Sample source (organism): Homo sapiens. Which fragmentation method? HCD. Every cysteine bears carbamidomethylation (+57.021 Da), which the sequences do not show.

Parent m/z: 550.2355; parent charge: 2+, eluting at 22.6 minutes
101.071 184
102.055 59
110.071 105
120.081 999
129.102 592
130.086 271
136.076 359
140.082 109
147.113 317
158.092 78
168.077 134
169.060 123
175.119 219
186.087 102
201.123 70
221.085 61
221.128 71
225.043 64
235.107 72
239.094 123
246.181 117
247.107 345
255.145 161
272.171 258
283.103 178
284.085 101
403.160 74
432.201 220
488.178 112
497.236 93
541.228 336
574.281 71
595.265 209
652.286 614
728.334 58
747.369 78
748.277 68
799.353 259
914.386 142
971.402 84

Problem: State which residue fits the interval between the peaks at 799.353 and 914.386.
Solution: Subtraction gives 115.033, which matches the residue mass of aspartate (D) (115.027).

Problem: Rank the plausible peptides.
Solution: {"QGDFGYCPR": 0.99}

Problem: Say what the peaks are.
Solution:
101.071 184 a1
102.055 59 ?
110.071 105 ?
120.081 999 imm(F)
129.102 592 ?
130.086 271 ?
136.076 359 imm(Y)
140.082 109 ?
147.113 317 ?
158.092 78 a2
168.077 134 b2-H2O
169.060 123 b2-NH3
175.119 219 y1
186.087 102 b2
201.123 70 ?
221.085 61 ?
221.128 71 ?
225.043 64 ?
235.107 72 ?
239.094 123 ?
246.181 117 ?
247.107 345 ?
255.145 161 y2-NH3
272.171 258 y2
283.103 178 b3-H2O
284.085 101 b3-NH3
403.160 74 ?
432.201 220 y3
488.178 112 b5-NH3
497.236 93 ?
541.228 336 precursor-H2O 2+
574.281 71 ?
595.265 209 y4
652.286 614 y5
728.334 58 ?
747.369 78 ?
748.277 68 ?
799.353 259 y6
914.386 142 y7
971.402 84 y8

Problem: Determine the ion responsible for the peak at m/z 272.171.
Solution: The signal at m/z 272.171 corresponds to y2, namely the last 2 residues (PR), charge 1+.